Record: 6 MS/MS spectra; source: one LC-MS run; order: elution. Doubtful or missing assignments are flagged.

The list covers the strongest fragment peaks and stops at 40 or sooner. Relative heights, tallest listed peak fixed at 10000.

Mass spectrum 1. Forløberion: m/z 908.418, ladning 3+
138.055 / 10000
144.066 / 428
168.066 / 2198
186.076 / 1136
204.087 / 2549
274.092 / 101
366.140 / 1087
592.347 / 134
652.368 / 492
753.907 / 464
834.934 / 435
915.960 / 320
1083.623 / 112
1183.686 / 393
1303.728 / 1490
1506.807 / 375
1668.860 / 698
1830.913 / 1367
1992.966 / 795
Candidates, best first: unknown

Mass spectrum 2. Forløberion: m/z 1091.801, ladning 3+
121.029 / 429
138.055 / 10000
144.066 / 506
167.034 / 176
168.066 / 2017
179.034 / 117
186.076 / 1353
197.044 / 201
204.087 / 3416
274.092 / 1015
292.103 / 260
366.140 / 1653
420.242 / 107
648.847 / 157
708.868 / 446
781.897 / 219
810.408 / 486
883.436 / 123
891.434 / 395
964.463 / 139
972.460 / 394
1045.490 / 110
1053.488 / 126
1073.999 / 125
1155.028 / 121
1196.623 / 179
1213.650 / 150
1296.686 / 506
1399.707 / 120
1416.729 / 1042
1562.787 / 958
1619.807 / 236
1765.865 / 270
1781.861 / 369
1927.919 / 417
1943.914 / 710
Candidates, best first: no confident match

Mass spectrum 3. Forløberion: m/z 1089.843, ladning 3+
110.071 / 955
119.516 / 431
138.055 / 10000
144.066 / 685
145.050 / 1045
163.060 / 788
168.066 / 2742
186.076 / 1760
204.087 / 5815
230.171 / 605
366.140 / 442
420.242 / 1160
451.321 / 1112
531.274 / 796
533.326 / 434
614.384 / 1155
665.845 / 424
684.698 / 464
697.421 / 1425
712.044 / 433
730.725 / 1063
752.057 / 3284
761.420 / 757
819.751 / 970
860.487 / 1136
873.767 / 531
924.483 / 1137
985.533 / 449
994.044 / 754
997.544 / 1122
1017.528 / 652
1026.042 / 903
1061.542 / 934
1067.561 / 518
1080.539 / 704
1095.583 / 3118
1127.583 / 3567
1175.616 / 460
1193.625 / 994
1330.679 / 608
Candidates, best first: {"[TMTpro]-DLN[Glycan:HexNAc2Hex5]ETIHYM[Oxidation]YK[TMTpro]": 0.90}
Elemental formula: C126[13C]14H221N19[15N]4O62S
Explained peaks:
110.071 / 955 "H immonium"
119.516 / 431 "unassigned"
138.055 / 10000 "HexNAc fragment"
144.066 / 685 "HexNAc fragment"
145.050 / 1045 "unassigned"
163.060 / 788 "unassigned"
168.066 / 2742 "HexNAc-2H2O"
186.076 / 1760 "HexNAc-H2O"
204.087 / 5815 "HexNAc"
230.171 / 605 "unassigned"
366.140 / 442 "HexHexNAc"
420.242 / 1160 "b1+"
451.321 / 1112 "y1+"
531.274 / 796 "y5++"
533.326 / 434 "b2+"
614.384 / 1155 "y2+"
665.845 / 424 "unassigned"
684.698 / 464 "unassigned"
697.421 / 1425 "y3-CH4SO+"
712.044 / 433 "unassigned"
730.725 / 1063 "unassigned"
752.057 / 3284 "Y1+++"
761.420 / 757 "y3+"
819.751 / 970 "Y2+++"
860.487 / 1136 "y4-CH4SO+"
873.767 / 531 "Y3+++"
924.483 / 1137 "y4+"
985.533 / 449 "unassigned"
994.044 / 754 "unassigned"
997.544 / 1122 "y5-CH4SO+"
1017.528 / 652 "unassigned"
1026.042 / 903 "Y0++"
1061.542 / 934 "y5+"
1067.561 / 518 "unassigned"
1080.539 / 704 "unassigned"
1095.583 / 3118 "unassigned"
1127.583 / 3567 "unassigned"
1175.616 / 460 "unassigned"
1193.625 / 994 "unassigned"
1330.679 / 608 "unassigned"

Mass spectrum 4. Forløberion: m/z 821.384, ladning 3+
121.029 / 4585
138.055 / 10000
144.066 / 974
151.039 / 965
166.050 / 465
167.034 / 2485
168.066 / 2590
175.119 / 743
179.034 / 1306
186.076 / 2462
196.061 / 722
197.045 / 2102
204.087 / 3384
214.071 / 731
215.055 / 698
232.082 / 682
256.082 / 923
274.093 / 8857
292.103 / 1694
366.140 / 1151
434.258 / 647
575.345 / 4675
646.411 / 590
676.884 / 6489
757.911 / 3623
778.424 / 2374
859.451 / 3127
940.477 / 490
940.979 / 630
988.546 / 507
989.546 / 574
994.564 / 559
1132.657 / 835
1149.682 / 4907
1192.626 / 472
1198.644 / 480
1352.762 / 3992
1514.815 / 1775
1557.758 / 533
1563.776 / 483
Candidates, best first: {"[TMTpro]-EIVIS[Glycan:O-HexNAc2Hex2NeuAc2]ER": 0.90}
Elemental formula: C94[13C]7H169N15[15N]2O52
Explained peaks:
121.029 / 4585 "unassigned"
138.055 / 10000 "HexNAc fragment"
144.066 / 974 "HexNAc fragment"
151.039 / 965 "unassigned"
166.050 / 465 "unassigned"
167.034 / 2485 "unassigned"
168.066 / 2590 "HexNAc-2H2O"
175.119 / 743 "y1+"
179.034 / 1306 "unassigned"
186.076 / 2462 "HexNAc-H2O"
196.061 / 722 "unassigned"
197.045 / 2102 "unassigned"
204.087 / 3384 "HexNAc"
214.071 / 731 "unassigned"
215.055 / 698 "unassigned"
232.082 / 682 "unassigned"
256.082 / 923 "unassigned"
274.093 / 8857 "NeuAc-H2O"
292.103 / 1694 "NeuAc"
366.140 / 1151 "HexHexNAc"
434.258 / 647 "b1+"
575.345 / 4675 "Y0++"
646.411 / 590 "b3+"
676.884 / 6489 "Y1++"
757.911 / 3623 "unassigned"
778.424 / 2374 "unassigned"
859.451 / 3127 "unassigned"
940.477 / 490 "unassigned"
940.979 / 630 "unassigned"
988.546 / 507 "unassigned"
989.546 / 574 "unassigned"
994.564 / 559 "unassigned"
1132.657 / 835 "unassigned"
1149.682 / 4907 "Y0+"
1192.626 / 472 "unassigned"
1198.644 / 480 "unassigned"
1352.762 / 3992 "Y1+"
1514.815 / 1775 "unassigned"
1557.758 / 533 "unassigned"
1563.776 / 483 "unassigned"

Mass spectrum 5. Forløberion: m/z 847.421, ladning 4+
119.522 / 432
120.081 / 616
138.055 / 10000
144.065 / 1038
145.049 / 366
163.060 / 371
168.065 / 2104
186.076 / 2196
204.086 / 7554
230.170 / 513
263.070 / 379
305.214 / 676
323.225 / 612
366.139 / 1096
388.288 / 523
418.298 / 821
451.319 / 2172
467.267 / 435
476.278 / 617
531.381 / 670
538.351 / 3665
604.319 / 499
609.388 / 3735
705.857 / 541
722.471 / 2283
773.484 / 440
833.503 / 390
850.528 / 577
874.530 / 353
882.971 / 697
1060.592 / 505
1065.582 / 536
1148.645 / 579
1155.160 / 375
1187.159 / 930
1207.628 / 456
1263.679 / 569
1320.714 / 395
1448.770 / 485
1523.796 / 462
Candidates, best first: unassigned

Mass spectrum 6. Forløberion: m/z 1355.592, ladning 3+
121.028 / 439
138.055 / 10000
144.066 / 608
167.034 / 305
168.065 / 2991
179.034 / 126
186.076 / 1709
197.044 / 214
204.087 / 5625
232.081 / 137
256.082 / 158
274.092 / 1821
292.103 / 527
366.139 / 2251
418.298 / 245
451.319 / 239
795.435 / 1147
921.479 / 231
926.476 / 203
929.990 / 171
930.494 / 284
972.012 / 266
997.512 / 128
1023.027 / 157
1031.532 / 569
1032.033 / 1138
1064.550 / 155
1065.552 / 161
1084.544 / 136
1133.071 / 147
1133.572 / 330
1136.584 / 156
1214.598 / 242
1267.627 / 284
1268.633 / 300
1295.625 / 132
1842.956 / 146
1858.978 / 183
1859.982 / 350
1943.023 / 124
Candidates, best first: {"[TMTpro]-LGN[Glycan:HexNAc4Hex5NeuAc2]WSAMPSC[Carbamidomethyl]K[TMTpro] picked at isotope +1": 0.90}
Elemental formula: C153[13C]14H269N23[15N]4O83S2
Explained peaks:
121.028 / 439 "unassigned"
138.055 / 10000 "HexNAc fragment"
144.066 / 608 "HexNAc fragment"
167.034 / 305 "unassigned"
168.065 / 2991 "HexNAc-2H2O"
179.034 / 126 "unassigned"
186.076 / 1709 "HexNAc-H2O"
197.044 / 214 "unassigned"
204.087 / 5625 "HexNAc"
232.081 / 137 "unassigned"
256.082 / 158 "unassigned"
274.092 / 1821 "NeuAc-H2O"
292.103 / 527 "NeuAc"
366.139 / 2251 "HexHexNAc"
418.298 / 245 "b1+"
451.319 / 239 "y1+"
795.435 / 1147 "y4+"
921.479 / 231 "unassigned"
926.476 / 203 "y5+"
929.990 / 171 "Y0++"
930.494 / 284 "Y0++ iso1"
972.012 / 266 "unassigned"
997.512 / 128 "y6+"
1023.027 / 157 "unassigned"
1031.532 / 569 "Y1++"
1032.033 / 1138 "Y1++ iso1"
1064.550 / 155 "b7+"
1065.552 / 161 "b7+ iso1"
1084.544 / 136 "y7+"
1133.071 / 147 "Y2++"
1133.572 / 330 "Y2++ iso1"
1136.584 / 156 "unassigned"
1214.598 / 242 "unassigned"
1267.627 / 284 "unassigned"
1268.633 / 300 "unassigned"
1295.625 / 132 "unassigned"
1842.956 / 146 "unassigned"
1858.978 / 183 "Y0+"
1859.982 / 350 "Y0+ iso1"
1943.023 / 124 "unassigned"

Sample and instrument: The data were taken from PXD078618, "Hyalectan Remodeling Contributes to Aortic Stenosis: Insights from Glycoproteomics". The analysed material came from Homo sapiens. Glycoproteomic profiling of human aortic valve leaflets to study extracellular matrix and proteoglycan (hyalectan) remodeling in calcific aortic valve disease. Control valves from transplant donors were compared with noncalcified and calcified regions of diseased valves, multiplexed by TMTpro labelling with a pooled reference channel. The sample: material: aortic valve leaflet; extract: guanidine HCl extract, glycopeptide enriched (HILIC-Z); multiplexed groups: control valve, noncalcified and calcified regions of diseased valve, pooled reference. Protein cleavage by trypsin. Acquisition: HCD on Orbitrap Ascend.